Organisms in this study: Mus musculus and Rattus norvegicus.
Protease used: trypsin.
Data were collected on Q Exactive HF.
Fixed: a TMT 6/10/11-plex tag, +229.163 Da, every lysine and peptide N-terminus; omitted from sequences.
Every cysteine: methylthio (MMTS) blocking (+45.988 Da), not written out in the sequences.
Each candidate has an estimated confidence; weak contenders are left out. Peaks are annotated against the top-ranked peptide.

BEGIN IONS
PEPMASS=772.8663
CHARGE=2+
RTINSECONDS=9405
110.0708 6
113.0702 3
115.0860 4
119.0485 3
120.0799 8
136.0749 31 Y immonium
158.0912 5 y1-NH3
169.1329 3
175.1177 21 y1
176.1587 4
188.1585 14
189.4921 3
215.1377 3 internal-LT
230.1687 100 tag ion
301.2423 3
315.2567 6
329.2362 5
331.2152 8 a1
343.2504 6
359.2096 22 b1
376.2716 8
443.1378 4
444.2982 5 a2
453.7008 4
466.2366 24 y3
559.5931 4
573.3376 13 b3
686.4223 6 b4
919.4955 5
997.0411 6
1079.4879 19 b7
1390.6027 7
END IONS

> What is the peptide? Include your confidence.
1. ELTLECDYQR (98%)